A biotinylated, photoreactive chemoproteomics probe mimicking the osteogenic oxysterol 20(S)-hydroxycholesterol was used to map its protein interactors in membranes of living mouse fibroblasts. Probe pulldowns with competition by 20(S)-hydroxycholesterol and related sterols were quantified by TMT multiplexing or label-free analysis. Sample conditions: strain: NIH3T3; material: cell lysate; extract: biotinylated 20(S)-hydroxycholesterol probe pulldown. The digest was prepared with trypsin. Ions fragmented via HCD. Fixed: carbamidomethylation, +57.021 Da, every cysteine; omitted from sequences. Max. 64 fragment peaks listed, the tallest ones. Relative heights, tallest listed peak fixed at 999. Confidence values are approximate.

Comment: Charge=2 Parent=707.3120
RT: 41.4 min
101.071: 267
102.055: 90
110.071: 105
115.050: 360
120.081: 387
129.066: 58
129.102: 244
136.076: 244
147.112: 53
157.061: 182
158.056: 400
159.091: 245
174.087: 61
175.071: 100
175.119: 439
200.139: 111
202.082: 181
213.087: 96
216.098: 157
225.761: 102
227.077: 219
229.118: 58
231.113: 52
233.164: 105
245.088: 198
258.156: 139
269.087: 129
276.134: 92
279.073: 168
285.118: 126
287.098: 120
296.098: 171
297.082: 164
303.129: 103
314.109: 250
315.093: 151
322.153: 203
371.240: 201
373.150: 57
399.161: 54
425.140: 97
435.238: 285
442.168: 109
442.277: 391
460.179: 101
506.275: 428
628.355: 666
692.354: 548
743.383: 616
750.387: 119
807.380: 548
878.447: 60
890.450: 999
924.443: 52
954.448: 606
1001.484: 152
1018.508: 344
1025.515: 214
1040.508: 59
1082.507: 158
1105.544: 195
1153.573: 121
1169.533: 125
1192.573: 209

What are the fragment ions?
175.12 y1; 322.15 y2; 435.24 y3; 506.28 y4; 692.35 y5; 807.38 y6; 954.45 y7; 1082.51 y8; 1169.53 y9; 158.06 b1; 245.09 b2; 460.18 b4; 258.16 y2-CH4SO; 371.24 y3-CH4SO; 442.28 y4-CH4SO; 628.36 y5-CH4SO; 743.38 y6-CH4SO; 890.45 y7-CH4SO; 1018.51 y8-CH4SO; 1105.54 y9-CH4SO; 1192.57 y10-CH4SO; 227.08 b2-H2O; 314.11 b3-H2O; 315.09 b3-NH3; 442.17 b4-H2O; 285.12 internal-SSQ-H2O; 303.13 internal-SSQ; 373.15 internal-DWA; 101.07 Imm-Q; 120.08 Imm-F; 159.09 Imm-W

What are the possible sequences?
(carb)-NSSQFDWALM(ox)R
Posterior probability: 90%

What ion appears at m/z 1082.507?
The peak at m/z 1082.507 is the ion y8, which here means the last 8 residues (QFDWALMR), charge 1+.

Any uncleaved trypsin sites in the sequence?
The peptide contains none.

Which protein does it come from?
Leucine-rich PPR motif-containing protein, mitochondrial (Lrpprc, Q6PB66), residues 78 to 88.

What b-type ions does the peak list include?
b1, b2 and b4.